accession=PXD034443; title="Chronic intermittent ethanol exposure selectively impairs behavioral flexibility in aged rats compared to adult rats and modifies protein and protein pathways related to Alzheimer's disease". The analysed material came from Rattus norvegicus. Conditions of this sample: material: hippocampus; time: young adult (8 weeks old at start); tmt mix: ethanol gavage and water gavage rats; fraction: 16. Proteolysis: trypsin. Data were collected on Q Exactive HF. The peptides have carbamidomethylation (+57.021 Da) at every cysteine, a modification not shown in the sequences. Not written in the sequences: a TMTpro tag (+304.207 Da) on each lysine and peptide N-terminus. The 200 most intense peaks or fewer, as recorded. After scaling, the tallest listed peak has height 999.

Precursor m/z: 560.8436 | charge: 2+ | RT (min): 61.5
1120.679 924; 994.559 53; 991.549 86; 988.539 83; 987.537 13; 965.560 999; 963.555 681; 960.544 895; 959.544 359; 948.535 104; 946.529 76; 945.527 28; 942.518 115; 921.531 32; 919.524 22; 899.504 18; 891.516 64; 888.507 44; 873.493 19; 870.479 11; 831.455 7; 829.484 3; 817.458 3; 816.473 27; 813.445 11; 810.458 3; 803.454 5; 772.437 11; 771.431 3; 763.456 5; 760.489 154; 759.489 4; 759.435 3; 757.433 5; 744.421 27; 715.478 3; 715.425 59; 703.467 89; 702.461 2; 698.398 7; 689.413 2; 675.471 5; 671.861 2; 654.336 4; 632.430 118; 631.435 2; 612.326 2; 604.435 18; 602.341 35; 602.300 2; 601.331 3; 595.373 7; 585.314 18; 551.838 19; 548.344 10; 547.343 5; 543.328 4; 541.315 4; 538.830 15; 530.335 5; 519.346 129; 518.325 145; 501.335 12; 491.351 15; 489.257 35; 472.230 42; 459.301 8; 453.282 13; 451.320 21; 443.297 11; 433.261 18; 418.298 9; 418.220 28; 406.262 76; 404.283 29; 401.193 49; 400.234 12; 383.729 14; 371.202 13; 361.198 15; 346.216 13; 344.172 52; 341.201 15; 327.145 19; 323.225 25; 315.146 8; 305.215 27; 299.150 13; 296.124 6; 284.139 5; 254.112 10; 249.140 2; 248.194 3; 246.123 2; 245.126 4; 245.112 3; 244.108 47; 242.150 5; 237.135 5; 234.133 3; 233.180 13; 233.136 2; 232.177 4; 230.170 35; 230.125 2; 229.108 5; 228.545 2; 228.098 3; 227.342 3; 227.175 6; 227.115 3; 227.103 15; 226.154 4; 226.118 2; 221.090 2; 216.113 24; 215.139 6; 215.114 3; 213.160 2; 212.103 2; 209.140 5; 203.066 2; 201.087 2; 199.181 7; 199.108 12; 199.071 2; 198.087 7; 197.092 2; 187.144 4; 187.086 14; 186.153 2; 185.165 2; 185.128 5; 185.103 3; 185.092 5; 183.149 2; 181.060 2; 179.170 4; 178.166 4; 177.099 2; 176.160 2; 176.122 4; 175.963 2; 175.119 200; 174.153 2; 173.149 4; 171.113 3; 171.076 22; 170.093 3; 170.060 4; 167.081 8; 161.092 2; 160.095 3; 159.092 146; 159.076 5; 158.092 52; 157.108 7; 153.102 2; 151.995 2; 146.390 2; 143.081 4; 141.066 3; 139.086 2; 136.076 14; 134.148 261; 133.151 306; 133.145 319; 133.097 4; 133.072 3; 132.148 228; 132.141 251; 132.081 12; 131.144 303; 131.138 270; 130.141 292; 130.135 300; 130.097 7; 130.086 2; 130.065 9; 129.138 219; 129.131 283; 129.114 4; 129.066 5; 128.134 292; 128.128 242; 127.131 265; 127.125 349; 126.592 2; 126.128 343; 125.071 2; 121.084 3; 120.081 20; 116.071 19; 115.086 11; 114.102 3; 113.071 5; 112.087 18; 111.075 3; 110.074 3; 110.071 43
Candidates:
  TIIAGWR (99%)
Modifications: only the fixed ones | Precursor error: +0.1 ppm | Source protein: T-complex protein 1 subunit beta (Cct2, Q5XIM9) | Organism: Rattus norvegicus | Precursor neutral mass: 1119.673 Da
Peak labels: 175.119 (y1); 361.198 (y2); 418.220 (y3); 489.257 (y4); 602.341 (y5); 715.425 (y6); 406.262 (b1); 519.346 (b2); 632.430 (b3); 703.467 (b4); 760.489 (b5); 157.108 (y1-H2O); 158.092 (y1-NH3); 344.172 (y2-NH3); 401.193 (y3-NH3); 472.230 (y4-NH3); 585.314 (y5-NH3); 698.398 (y6-NH3); 501.335 (b2-H2O); 491.351 (a2); 604.435 (a3); 675.471 (a4); 551.838 (precursor-H2O++); 1120.679 (precursor); 242.150 (int(IAG)); 315.146 (int(AGW)); 112.087 (imm(R-NH3)); 129.114 (imm(R)); 159.092 (imm(W)); 305.215 (intact tag); 126.128 (reporter ion); 127.125 (reporter ion); 127.131 (reporter ion); 128.128 (reporter ion); 128.134 (reporter ion); 129.131 (reporter ion); 129.138 (reporter ion); 130.135 (reporter ion); 130.141 (reporter ion); 131.138 (reporter ion); 131.144 (reporter ion); 132.141 (reporter ion); 132.148 (reporter ion); 133.145 (reporter ion); 133.151 (reporter ion); 134.148 (reporter ion); 160.095 (imm(W) M+1); 176.122 (y1 M+1)